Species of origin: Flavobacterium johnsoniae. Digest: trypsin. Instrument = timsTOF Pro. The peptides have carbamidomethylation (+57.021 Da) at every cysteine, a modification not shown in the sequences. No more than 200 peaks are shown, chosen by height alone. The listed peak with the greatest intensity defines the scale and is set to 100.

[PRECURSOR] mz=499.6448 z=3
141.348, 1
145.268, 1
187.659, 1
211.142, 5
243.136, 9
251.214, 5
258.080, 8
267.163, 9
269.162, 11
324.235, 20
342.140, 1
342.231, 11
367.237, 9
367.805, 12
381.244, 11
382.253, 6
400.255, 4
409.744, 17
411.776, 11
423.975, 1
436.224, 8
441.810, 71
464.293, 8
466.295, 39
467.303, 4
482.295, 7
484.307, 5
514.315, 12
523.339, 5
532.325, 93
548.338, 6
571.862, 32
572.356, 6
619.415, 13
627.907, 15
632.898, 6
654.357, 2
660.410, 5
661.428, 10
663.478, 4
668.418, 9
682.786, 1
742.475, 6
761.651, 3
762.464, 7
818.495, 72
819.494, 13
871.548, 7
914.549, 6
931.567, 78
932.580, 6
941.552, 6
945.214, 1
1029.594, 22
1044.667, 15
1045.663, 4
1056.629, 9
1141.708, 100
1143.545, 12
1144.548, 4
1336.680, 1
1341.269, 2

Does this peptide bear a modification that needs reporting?
No, none.

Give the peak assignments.
b2	243.136
y6++	381.244
y7++	409.744
y8++	466.295
y9-NH3++	514.315
y4	532.325
b5-H2O	548.338
y11++	627.907
y5	660.410
b6-H2O	661.428
y7	818.495
y7 iso1	819.494
y8-NH3	914.549
y8	931.567
y9	1044.667
y9 iso1	1045.663
y10	1141.708

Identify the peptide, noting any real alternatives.
1) EILPLLGTKPFIR	confident, 99%

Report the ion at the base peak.
The identity of the m/z 1141.708 peak is y10: the last 10 residues (PLLGTKPFIR), charge 1+.

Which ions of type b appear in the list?
b2.